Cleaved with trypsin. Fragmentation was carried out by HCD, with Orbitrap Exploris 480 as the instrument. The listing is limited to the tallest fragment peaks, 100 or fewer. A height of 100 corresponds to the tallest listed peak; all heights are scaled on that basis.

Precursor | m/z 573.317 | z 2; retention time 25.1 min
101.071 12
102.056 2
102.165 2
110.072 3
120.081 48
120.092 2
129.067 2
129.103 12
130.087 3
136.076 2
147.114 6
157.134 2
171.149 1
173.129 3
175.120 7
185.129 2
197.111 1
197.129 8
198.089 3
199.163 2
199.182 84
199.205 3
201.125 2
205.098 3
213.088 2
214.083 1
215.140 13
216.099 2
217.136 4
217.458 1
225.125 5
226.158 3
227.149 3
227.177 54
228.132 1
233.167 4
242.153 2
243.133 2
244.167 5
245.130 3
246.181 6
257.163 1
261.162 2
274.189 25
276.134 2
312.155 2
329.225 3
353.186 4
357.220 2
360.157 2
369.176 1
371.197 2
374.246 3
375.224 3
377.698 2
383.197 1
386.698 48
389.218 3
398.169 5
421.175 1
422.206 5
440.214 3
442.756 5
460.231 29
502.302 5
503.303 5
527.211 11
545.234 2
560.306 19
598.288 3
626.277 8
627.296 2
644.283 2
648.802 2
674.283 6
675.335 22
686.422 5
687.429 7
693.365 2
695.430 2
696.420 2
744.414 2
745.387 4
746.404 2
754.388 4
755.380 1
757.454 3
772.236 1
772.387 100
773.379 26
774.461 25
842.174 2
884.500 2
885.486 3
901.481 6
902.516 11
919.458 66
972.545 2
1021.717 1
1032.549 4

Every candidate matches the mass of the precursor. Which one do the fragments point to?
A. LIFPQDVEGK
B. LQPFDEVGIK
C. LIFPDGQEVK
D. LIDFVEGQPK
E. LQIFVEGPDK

LIFPDGQEVK, option C. Matching b and y ions: 9 for A, 3 for B, 12 for C, 6 for D and 5 for E.

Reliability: 0.99
Fragment assignments:
- 101.071: imm Q
- 102.056: imm E
- 120.081: imm F
- 129.103: y1-H2O+
- 130.087: y1-NH3+
- 147.114: y1+
- 199.182: a2+
- 213.088: int. PD
- 217.136: int. FP-CO
- 227.177: b2+
- 233.167: int. IF-CO
- 245.130: int. FP
- 246.181: y2+
- 261.162: int. IF
- 360.157: int. FPD
- 374.246: b3+
- 375.224: y3+
- 386.698: y7++
- 398.169: int. PDGQ
- 460.231: y8++
- 527.211: int. PDGQE
- 560.306: y5+
- 626.277: int. PDGQEV
- 675.335: y6+
- 754.388: b7-NH3+
- 772.387: y7+
- 919.458: y8+
- 1032.549: y9+